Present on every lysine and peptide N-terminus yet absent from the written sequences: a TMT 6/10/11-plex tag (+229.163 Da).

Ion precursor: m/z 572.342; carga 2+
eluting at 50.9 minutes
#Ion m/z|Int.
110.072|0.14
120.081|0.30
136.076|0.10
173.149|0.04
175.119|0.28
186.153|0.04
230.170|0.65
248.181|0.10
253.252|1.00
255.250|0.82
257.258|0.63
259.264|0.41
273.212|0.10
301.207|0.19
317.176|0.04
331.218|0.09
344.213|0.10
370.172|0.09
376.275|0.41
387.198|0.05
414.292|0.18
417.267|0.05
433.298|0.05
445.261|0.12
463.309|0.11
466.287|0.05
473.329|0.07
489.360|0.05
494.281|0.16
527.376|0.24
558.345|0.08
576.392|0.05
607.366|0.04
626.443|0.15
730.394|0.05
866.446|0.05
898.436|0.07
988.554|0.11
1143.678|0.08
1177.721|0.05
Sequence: AIIVMPDR (confidence 99%)
Modifications: only the fixed ones | Chemical formula: C48[13C]4H91N12[15N]O13S | Monoisotopic mass: 1142.6685 Da | Bonds covered: 6 of 7 | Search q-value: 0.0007 | Neutral mass: 1142.669 Da | Order not shown by the fragments: P6-D7
Fragment annotation: 175.119 (y1) | 230.170 (intact tag) | 273.212 (a1) | 301.207 (b1) | 370.172 (y3-NH3) | 387.198 (y3) | 414.292 (b2) | 527.376 (b3) | 626.443 (b4) | 730.394 (y6) | 1143.678 (parent)

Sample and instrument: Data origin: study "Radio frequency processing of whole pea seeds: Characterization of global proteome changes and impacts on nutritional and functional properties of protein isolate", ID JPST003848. Organism: Lathyrus oleraceus subsp. oleraceus. Recorded for this sample: material: seed protein isolate. enzyme=trypsin. Which instrument? Q Exactive.